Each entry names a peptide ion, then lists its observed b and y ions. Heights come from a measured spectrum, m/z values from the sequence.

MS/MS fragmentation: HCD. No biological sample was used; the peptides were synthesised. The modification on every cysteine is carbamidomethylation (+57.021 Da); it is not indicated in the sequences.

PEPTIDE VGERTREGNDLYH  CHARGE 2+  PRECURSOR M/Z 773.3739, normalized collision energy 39
156.077	100	y1
157.097	3	b2
286.140	2	b3
319.140	18	y2
350.198	2	b6^2+
414.720	1	b7^2+
432.224	4	y3
442.241	4	b4
443.230	2	b8^2+
500.252	6	b9^2+
543.289	1	b5
547.251	1	y4
557.765	90	b10^2+
614.307	6	b11^2+
630.808	3	y10^2+
695.839	5	b12^2+
699.390	2	b6
718.315	1	y6
885.454	1	b8
1104.507	1	y9
1114.524	3	b10
1390.671	1	b12

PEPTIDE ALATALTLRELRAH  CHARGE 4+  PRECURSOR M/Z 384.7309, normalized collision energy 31
156.077	13	y1
185.128	26	b2
227.114	4	y2
248.653	3	y4^2+
256.166	1	b3
332.530	1	y8^3+
357.213	1	b4
370.224	2	y9^3+
383.215	2	y3
391.225	2	y6^2+
393.903	1	y10^3+
427.586	1	y11^3+
428.250	1	b5
447.767	6	y7^2+
496.299	5	y4
498.291	33	y8^2+
554.833	61	y9^2+
577.351	5	b11^2+
590.352	100	y10^2+
625.342	2	y5
640.875	38	y11^2+
642.382	1	b7
676.394	6	y12^2+
911.567	1	b9
995.574	1	y8
1108.659	1	y9

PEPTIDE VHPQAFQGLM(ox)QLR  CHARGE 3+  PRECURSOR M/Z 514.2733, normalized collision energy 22
175.119	9	y1
237.135	22	b2
267.145	4	b5^2+
282.152	9	y4^2+
288.203	7	y2
338.694	14	y5^2+
340.679	21	b6^2+
367.205	22	y6^2+
404.709	32	b7^2+
416.262	21	y3
431.234	18	y7^2+
433.219	36	b8^2+
462.246	5	b4
489.761	11	b9^2+
504.768	5	y8^2+
533.283	50	b5
563.297	93	y4
627.308	5	b11^2+
652.843	43	y11^2+
676.381	17	y5
680.352	49	b6
683.850	4	b12^2+
733.403	100	y6
808.410	15	b7
861.461	24	y7
865.432	45	b8
978.516	5	b9

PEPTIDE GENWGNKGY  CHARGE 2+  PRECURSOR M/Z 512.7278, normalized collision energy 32
182.081	100	y1
187.071	45	b2
239.103	16	y2
301.114	19	b3
362.674	4	y6^2+
367.198	27	y3
487.194	6	b4
538.262	78	y5
724.341	31	y6
838.384	16	y7

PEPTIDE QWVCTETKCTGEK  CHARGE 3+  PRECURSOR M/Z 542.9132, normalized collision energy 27
147.113	27	y1
315.145	2	b2
333.177	1	y3
361.679	2	y6^2+
412.203	13	y7^2+
414.214	3	b3
434.225	2	y4
476.724	2	y8^2+
527.248	26	y9^2+
594.255	9	y5
597.258	2	b9^2+
607.263	100	y10^2+
656.797	60	y11^2+
722.350	5	y6
749.837	5	y12^2+
823.398	11	y7
1053.488	2	y9

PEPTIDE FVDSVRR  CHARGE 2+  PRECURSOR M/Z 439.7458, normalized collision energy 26
175.119	34	y1
247.144	19	b2
259.164	100	y4^2+
316.677	16	y5^2+
331.220	2	y2
362.171	6	b3
366.212	17	y6^2+
430.288	2	y3
449.203	2	b4
517.320	9	y4
548.271	1	b5
632.347	31	y5
704.373	20	b6
731.416	4	y6

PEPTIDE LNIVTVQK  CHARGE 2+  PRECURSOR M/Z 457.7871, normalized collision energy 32
147.113	14	y1
228.134	100	b2
275.171	29	y2
341.218	11	b3
374.240	20	y3
475.287	64	y4
541.334	2	b5
574.356	60	y5
687.440	48	y6
801.483	27	y7